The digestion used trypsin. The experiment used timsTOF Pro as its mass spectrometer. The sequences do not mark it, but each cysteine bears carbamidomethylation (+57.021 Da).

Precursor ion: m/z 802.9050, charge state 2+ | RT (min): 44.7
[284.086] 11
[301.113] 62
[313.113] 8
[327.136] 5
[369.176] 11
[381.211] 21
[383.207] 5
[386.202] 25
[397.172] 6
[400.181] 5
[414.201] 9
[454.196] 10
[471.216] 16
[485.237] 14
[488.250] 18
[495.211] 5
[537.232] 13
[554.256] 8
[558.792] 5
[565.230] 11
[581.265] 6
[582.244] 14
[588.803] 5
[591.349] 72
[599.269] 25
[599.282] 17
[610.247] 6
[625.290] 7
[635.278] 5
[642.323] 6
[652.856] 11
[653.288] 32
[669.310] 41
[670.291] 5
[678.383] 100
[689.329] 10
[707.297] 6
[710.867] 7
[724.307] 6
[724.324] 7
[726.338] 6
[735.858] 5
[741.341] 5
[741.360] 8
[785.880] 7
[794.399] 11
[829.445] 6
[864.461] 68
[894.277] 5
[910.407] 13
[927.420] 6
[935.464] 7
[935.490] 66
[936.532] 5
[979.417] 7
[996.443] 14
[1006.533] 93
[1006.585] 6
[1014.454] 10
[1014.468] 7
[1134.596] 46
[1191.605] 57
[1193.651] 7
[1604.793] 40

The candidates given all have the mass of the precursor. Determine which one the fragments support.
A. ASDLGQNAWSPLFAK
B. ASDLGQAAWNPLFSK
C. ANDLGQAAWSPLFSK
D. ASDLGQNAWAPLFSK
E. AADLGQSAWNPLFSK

The answer is ANDLGQAAWSPLFSK, option C. The matched b and y ions number 0 for A, 3 for B, 16 for C, 3 for D and 3 for E.

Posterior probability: 0.98
Marked peaks: 284.086 = b3-17, 301.113 = b3, 381.211 = y3, 386.202 = a4, 397.172 = b4-17, 400.181 = internal NDLG, 414.201 = b4, 454.196 = b5-17, 471.216 = b5, 558.792 = y10-18^2, 581.265 = b6-18, 582.244 = b6-17, 591.349 = y5, 599.282 = b6, 652.856 = y12^2, 653.288 = b7-17, 678.383 = y6, 724.324 = b8-17, 741.360 = b8, 794.399 = p-17^2, 864.461 = y7, 910.407 = b9-17, 927.420 = b9, 935.490 = y8, 996.443 = b10-18, 1006.533 = y9, 1014.468 = b10, 1134.596 = y10, 1191.605 = y11, 1604.793 = p